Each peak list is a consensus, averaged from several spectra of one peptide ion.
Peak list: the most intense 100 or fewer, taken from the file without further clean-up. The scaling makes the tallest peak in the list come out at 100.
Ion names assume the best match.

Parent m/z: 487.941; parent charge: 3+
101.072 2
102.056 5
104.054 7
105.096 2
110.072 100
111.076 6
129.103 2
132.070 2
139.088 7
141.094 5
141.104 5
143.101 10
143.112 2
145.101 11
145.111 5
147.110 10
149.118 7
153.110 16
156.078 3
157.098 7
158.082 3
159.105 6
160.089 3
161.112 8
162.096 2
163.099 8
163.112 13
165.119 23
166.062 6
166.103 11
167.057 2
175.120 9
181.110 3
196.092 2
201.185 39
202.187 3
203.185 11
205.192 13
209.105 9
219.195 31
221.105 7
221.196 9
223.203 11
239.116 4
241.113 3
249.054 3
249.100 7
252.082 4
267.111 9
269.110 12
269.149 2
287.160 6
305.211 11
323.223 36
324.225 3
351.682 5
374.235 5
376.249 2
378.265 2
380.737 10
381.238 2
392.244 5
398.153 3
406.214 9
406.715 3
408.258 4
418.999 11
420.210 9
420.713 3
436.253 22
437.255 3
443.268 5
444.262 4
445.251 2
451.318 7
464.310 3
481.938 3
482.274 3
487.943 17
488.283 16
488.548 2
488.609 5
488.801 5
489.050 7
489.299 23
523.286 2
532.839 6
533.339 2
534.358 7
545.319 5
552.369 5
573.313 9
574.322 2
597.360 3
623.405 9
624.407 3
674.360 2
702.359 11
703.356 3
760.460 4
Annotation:
ion	m/z
y1	451.318
y2	552.369
y3	623.405
y4	760.460
y4²⁺	380.737
y5²⁺	445.251
b1	436.253
b2	573.313
b2²⁺	287.160
b3	702.359
b3²⁺	351.682
b4²⁺	420.210
y2-H2O	534.358
a1	408.258
a2	545.319
a3	674.360
prec-H2O³⁺	481.938
prec-NH3³⁺	482.274
prec³⁺	487.943
imm. E	102.056
imm. M	104.054
imm. H	110.072
cleaved tag	305.211
imm. H isotope	111.076
y4²⁺ isotope	381.238
b4²⁺ isotope	420.713
b1 isotope	437.255
prec³⁺ isotope	488.283
prec³⁺ 2nd isotope	488.609
b2 isotope	574.322
y3 isotope	624.407
b3 isotope	703.356
Proposed sequence: [+304.2054]-MHEHATK[+304.2054]
Confidence: firm
Modified residues: an iTRAQ 8-plex tag on the N-terminus and an iTRAQ 8-plex tag on K7 | Elemental formula: C49[13C]14H104N18[15N]2O17S | Explained intensity: 37% | Protein: Thioredoxin reductase (trxB, P0A9P4)

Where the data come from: Taxon: Escherichia coli. For these spectra the fragmentation method was HCD.